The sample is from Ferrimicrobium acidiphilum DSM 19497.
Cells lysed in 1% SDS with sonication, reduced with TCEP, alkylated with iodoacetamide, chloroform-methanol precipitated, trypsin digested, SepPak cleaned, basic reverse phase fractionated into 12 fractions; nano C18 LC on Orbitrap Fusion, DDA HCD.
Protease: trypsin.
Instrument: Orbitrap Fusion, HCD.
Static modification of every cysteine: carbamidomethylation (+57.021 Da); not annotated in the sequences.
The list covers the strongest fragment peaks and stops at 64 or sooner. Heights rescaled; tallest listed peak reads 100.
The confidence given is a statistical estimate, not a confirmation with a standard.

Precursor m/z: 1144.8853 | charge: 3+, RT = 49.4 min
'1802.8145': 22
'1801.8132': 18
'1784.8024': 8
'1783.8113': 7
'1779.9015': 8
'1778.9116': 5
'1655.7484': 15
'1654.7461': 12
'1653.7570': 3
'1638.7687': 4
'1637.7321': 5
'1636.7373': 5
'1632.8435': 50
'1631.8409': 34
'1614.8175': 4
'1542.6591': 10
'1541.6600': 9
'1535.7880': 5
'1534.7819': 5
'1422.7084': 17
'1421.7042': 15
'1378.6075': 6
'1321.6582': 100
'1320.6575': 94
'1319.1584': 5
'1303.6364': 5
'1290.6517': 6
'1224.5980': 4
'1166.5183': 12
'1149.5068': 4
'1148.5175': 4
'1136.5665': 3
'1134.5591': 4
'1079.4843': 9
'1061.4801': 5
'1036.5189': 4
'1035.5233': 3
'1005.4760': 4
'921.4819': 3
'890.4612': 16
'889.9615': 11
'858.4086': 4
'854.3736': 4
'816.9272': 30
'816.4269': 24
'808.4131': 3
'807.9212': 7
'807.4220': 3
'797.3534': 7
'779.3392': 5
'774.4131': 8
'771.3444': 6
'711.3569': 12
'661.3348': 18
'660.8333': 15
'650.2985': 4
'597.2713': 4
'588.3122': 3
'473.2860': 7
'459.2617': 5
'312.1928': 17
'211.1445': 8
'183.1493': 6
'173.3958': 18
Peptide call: GGTAYFAEGPGASPN[+0.9840]YIFPLTPSTNFSVDNLAR (95%)
Formula: C156H226N38O50 | Calculated monoisotopic mass: 3431.6310 Da | Explained intensity: 90% | Cleavages seen: 18 of 32 | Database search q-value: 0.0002 | Organism: Ferrimicrobium acidiphilum | Measured neutral mass: 3431.634 Da | Residues whose order the peaks leave open: G1-F6, A7-E8, P10-A12, P14-N15, P22-S23, S27-V28, N30-R33
Fragment assignments:
internal PL-CO: 183.1493
internal PL: 211.1445
internal PLT: 312.1928
internal FPLT: 459.2617
y4: 473.2860
y5: 588.3122
b6: 597.2713
b7-H2O: 650.2985
y12²⁺: 660.8333
y12²⁺+i: 661.3348
y13²⁺: 711.3569
y7: 774.4131
b8-H2O: 779.3392
b8: 797.3534
y15-H2O²⁺: 807.4220
y15²⁺: 816.4269
y15²⁺+i: 816.9272
b9: 854.3736
y16²⁺: 889.9615
y16²⁺+i: 890.4612
y8: 921.4819
y9: 1035.5233
y9+i: 1036.5189
b12-H2O: 1061.4801
b12: 1079.4843
y10: 1136.5665
b13: 1166.5183
y12-NH3: 1303.6364
y12: 1320.6575
y12+i: 1321.6582
b15: 1378.6075
y13: 1421.7042
y13+i: 1422.7084
y14: 1534.7819
y14+i: 1535.7880
b16: 1541.6600
b16+i: 1542.6591
y15-NH3: 1614.8175
y15: 1631.8409
y15+i: 1632.8435
b17-H2O: 1636.7373
b17-NH3: 1637.7321
b17: 1654.7461
b17+i: 1655.7484
y16: 1778.9116
y16+i: 1779.9015
b18-H2O: 1783.8113
b18-NH3: 1784.8024
b18: 1801.8132
b18+i: 1802.8145